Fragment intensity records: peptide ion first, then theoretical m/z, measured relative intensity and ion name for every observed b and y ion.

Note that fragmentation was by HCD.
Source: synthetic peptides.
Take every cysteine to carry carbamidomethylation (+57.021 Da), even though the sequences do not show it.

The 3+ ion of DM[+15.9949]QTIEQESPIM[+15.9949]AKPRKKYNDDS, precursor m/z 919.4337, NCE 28
263.070=0.447 "b2"
391.128=0.290 "b3"
492.176=0.421 "b4"
561.781=0.053 "y9^2"
605.260=0.079 "b5"
661.347=0.026 "y11^2"
734.303=0.053 "b6"
734.864=0.053 "y12^2"
839.933=0.211 "y14^2"
883.449=0.447 "y15^2"
947.970=0.395 "y16^2"
1011.999=0.316 "y17^2"
1076.521=1.000 "y18^2"
1122.554=0.105 "y9"
1133.063=0.500 "y19^2"
1183.586=0.316 "y20^2"
1247.616=0.105 "y21^2"

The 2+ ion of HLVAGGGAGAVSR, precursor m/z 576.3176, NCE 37
175.119=0.070 "y1"
251.150=0.750 "b2"
262.151=0.020 "y2"
350.219=0.120 "b3"
421.256=0.040 "b4"
489.278=0.030 "y5"
560.315=0.010 "y6"
592.320=0.010 "b7"
617.337=0.020 "y7"
674.358=0.070 "y8"
731.379=0.270 "y9"
791.416=0.010 "b10"
802.417=0.580 "y10"
901.485=1.000 "y11"
1014.569=0.240 "y12"

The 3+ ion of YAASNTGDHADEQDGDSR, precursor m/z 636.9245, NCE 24
235.108=0.360 "b2"
262.151=0.090 "y2"
306.145=0.070 "b3"
393.177=0.010 "b4"
434.199=0.030 "y4"
549.226=0.020 "y5"
552.223=0.020 "b11^2"
565.229=0.010 "y10^2"
651.253=0.050 "y12^2"
701.777=0.070 "y13^2"
758.798=0.080 "y14^2"
802.314=0.360 "y15^2"
824.311=0.020 "b16^2"
837.833=1.000 "y16^2"
873.352=0.260 "y17^2"
921.354=0.010 "y8"
992.392=0.020 "y9"

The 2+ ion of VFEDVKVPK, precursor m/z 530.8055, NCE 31
147.113=0.550 "y1"
244.166=0.690 "y2"
247.144=0.590 "b2"
343.234=0.170 "y3"
376.187=0.070 "b3"
407.737=0.110 "y7^2"
471.329=0.100 "y4"
481.271=1.000 "y8^2"
491.214=0.160 "b4"
570.397=0.160 "y5"
590.282=0.070 "b5"
685.424=0.340 "y6"
718.377=0.260 "b6"
814.467=0.980 "y7"
817.445=0.200 "b7"
914.498=0.040 "b8"
961.535=0.300 "y8"

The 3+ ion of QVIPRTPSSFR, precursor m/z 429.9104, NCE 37
175.119=0.450 "y1"
228.134=0.030 "b2"
297.156=0.040 "y5^2"
322.187=0.050 "y2"
409.219=0.100 "y3"
425.730=0.080 "y7^2"
474.257=1.000 "y8^2"
496.251=0.140 "y4"
530.799=0.440 "y9^2"
557.306=0.010 "b10^2"
580.333=0.110 "y10^2"
593.304=0.310 "y5"
694.352=0.160 "y6"

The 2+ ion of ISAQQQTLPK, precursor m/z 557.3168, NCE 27
147.113=0.060 "y1"
201.123=0.350 "b2"
244.166=1.000 "y2"
272.160=0.030 "b3"
357.250=0.140 "y3"
400.219=0.090 "b4"
421.740=0.170 "y7^2"
457.259=0.330 "y8^2"
458.297=0.140 "y4"
500.775=0.220 "y9^2"
528.278=0.050 "b5"
586.356=0.190 "y5"
656.336=0.020 "b6"
714.414=0.520 "y6"
757.384=0.110 "b7"
842.473=0.340 "y7"
870.468=0.110 "b8"
913.510=0.710 "y8"
1000.542=0.770 "y9"

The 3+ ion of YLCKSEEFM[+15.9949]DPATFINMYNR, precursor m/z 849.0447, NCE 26
175.119=0.138 "y1"
277.155=0.276 "b2"
289.162=0.172 "y2"
437.185=0.138 "b3"
452.225=0.345 "y3"
529.758=0.138 "y8^2"
583.266=0.207 "y4"
602.754=0.103 "b9^2"
613.803=0.759 "y10^2"
660.268=0.345 "b10^2"
671.316=0.138 "y11^2"
697.309=1.000 "y5"
744.313=0.138 "b12^2"
781.355=0.138 "b6"
794.837=0.103 "b13^2"
810.393=0.793 "y6"
868.371=0.103 "b14^2"
910.398=0.241 "b7"
957.461=0.862 "y7"
1057.466=0.241 "b8"
1058.509=1.000 "y8"
1129.546=0.172 "y9"
1134.990=0.103 "y18^2"
1204.501=0.138 "b9"
1226.599=0.724 "y10"
1319.528=0.586 "b10"
1341.626=0.310 "y11"